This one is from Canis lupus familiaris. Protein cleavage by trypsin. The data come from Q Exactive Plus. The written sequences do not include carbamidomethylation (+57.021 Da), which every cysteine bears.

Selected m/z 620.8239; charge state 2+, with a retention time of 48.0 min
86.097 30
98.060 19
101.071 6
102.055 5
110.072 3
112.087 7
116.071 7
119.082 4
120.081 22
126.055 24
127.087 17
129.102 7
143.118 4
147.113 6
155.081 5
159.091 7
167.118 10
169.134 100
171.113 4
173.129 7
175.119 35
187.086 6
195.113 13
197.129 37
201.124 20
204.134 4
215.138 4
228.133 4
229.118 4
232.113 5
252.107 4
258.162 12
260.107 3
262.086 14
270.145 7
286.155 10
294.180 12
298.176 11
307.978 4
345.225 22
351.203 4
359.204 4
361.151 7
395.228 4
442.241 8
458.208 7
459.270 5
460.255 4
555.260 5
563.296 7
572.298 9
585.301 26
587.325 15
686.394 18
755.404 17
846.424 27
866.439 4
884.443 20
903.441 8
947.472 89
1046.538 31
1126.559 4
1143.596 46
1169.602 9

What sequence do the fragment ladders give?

Precursor m/z = 620.8239, charge = 2+, neutral mass = 1239.633 Da.

y ladder, read from the C-terminal end, beginning with water plus a proton (19.018):
y1 175.119: +156.101 = R
y3 345.225: +170.106 = possibly A + V, or G + L/I
y4 459.270: +114.045 = N
y5 587.325: +128.055 = Q
y6 686.394: +99.069 = V
y7 846.424: +160.030 = C(+57.02)
y8 947.472: +101.048 = T
y9 1046.538: +99.066 = V
y10 1143.596: +97.058 = P
Interval from the last y ion to the full peptide (MH+): 97.04 = P

For the b series, read from the N-terminus and start from a proton (1.007):
b2 195.113: +194.106 = possibly P + P
b3 294.180: +99.067 = V
b4 395.228: +101.048 = T
b5 555.260: +160.032 = C(+57.02)

Result: PPVTCVQN[170.106]R, incomplete where a mass is shown.

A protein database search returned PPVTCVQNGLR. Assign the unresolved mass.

- GL: calculated 170.106, observed 170.106
Whole peptide: calculated 1239.639 Da, measured 1239.633.

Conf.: very strong, 99%
Assigned peaks:
  175.12 y1
  345.23 y3
  459.27 y4
  587.33 y5
  686.39 y6
  846.42 y7
  947.47 y8
  1046.54 y9
  1143.60 y10
  572.30 y10^2+
  195.11 b2
  294.18 b3
  395.23 b4
  555.26 b5
  442.24 y4-NH3
  1126.56 y10-NH3
  563.30 y10-H2O^2+
  167.12 a2
  143.12 int GL-CO
  169.13 int PV-CO
  171.11 int GL
  173.13 int VT-CO
  197.13 int PV
  201.12 int VT
  228.13 int VQ
  232.11 int CV-CO
  260.11 int CV
  262.09 int TC
  298.18 int PVT
  361.15 int VTC
  458.21 int PVTC
  86.10 Imm-L/I
  101.07 Imm-Q
  112.09 Imm-R-NH3